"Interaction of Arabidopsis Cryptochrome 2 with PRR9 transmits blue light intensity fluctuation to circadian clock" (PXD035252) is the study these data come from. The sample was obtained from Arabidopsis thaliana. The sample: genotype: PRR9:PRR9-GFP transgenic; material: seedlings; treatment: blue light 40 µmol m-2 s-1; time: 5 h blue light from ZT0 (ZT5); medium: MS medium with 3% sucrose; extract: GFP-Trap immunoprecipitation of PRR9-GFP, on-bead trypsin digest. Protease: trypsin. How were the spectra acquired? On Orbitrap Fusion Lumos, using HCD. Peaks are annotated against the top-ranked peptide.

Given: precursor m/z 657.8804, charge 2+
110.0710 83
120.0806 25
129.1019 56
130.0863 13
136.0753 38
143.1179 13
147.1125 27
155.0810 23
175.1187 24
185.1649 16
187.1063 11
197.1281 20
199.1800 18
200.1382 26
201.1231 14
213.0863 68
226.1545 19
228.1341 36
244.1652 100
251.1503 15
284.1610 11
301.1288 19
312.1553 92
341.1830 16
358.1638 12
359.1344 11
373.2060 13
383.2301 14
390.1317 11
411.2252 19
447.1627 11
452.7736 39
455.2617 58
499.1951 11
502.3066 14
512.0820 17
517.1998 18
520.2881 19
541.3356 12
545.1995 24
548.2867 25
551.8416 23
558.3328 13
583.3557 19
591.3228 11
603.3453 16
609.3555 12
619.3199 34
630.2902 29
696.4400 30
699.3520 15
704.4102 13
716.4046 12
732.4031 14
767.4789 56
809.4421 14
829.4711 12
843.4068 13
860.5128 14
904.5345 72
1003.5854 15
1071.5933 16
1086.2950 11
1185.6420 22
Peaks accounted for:
147.1125,y1 +K
244.1652,y2 +P
455.2617,y4 +PN
583.3557,y5 +K
696.4400,y6 +L
767.4789,y7 +A
904.5345,y8 +H
452.7736,y8²⁺
502.3066,y9²⁺ +V
551.8416,y10²⁺ +V
609.3555,y11²⁺ +D
213.0863,b2 +PD
312.1553,b3 +V
411.2252,b4 +V
548.2867,b5 +H
619.3199,b6 +A
732.4031,b7 +L
1071.5933,b10 +KPN
129.1019,y1-H2O
130.0863,y1-NH3
226.1545,y2-H2O
341.1830,y3-NH3
284.1610,a3
383.2301,a4
520.2881,a5
591.3228,a6
704.4102,a7
110.0710,imm. H
First choice: PDVVHALKPNPK
Confidence: 99%
Also possible: nothing close
Modified residues: none | Theoretical neutral mass: 1313.7456 Da | Precursor mass error: +0.5 ppm | Intensity explained: 61% | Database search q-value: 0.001 | Precursor neutral mass: 1313.746 Da | Order taken from the database: P9-N10